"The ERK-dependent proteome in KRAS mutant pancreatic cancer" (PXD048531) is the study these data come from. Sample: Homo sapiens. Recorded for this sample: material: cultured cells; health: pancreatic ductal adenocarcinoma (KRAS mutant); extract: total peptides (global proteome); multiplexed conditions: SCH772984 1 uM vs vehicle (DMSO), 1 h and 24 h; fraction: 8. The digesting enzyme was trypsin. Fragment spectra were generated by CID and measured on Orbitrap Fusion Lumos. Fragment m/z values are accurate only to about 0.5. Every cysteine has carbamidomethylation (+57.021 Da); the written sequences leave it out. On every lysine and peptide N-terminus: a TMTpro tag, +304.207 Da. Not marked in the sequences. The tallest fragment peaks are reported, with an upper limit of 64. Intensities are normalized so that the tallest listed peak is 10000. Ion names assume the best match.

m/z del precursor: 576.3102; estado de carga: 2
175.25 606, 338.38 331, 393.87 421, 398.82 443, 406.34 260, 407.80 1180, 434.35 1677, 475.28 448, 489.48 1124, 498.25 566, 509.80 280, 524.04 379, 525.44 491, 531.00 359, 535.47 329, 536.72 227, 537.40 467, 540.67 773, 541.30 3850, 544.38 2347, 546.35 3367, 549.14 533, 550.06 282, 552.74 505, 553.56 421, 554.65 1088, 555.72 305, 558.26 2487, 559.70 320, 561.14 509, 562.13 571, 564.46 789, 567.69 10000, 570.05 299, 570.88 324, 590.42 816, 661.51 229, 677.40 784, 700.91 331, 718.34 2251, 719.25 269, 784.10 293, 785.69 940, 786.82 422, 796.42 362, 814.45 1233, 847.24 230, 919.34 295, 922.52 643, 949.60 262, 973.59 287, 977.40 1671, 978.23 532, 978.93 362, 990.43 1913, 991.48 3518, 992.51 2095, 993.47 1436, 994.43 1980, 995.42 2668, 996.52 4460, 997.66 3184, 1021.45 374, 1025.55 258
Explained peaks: 175.25 y1 | 406.34 a1 | 407.80 b5++ | 434.35 b1 | 475.28 y3 | 489.48 b6++ | 567.69 precursor-H2O++ | 590.42 b3 | 677.40 b4 | 718.34 y6 | 719.25 y6 iso1 | 796.42 b5-H2O | 814.45 b5 | 977.40 b6 | 978.23 b6 iso1
Top hit: EGVSHYR, confident
Modified residues: only the fixed ones
Elemental formula: C44[13C]7H79N13[15N]2O15
Theoretical neutral mass: 1150.6056 Da
Share of listed intensity explained: 32%
Bond coverage: 5 of 6
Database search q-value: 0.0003
Source protein: GPI-anchor transamidase component PIGT (PIGT, Q969N2)
Position in protein: 61-67
Residues the ladder does not order: G2-V3